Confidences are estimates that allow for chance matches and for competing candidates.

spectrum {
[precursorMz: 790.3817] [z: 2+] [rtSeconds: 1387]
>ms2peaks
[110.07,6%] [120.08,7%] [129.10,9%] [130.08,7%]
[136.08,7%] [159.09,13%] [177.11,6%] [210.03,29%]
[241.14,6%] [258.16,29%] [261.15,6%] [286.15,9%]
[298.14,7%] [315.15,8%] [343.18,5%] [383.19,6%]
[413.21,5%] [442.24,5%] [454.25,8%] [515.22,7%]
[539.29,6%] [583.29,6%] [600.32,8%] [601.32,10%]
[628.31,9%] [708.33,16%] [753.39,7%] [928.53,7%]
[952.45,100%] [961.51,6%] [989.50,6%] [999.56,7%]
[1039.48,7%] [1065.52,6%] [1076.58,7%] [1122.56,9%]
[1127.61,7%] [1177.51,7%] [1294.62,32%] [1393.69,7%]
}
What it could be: {"WVGDGIPFPGESYR": "99%"}
Chemical formula: C74H102N18O21
Calculated monoisotopic mass: 1578.7467 Da
Matched intensity: 58%
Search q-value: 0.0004
Neutral mass: 1578.749 Da
Order not fixed by the main ion series: P7-F8, P9-R14
Identified fragments:
- 708.33: y6
- 952.45: y8
- 1065.52: y9
- 1122.56: y10
- 1294.62: y12
- 1393.69: y13
- 286.15: b2
- 343.18: b3
- 515.22: b5
- 628.31: b6
- 258.16: a2
- 383.19: int. DGIP
- 120.08: imm F
- 136.08: imm Y
- 159.09: imm W

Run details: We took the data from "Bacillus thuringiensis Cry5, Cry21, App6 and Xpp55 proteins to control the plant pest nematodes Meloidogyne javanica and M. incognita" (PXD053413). The sample comes from Bacillus thuringiensis. The study tested the toxicity of Bacillus thuringiensis crystal proteins (Cry5, Cry21, App6, Xpp55) against the root-knot nematodes Meloidogyne javanica and M. incognita, in vitro and in planta with wild Bt strains. A single proteomic run was acquired, probably to identify the crystal proteins of a Bt strain. Proteolysis was carried out with trypsin. What were the spectra measured on? TripleTOF 6600.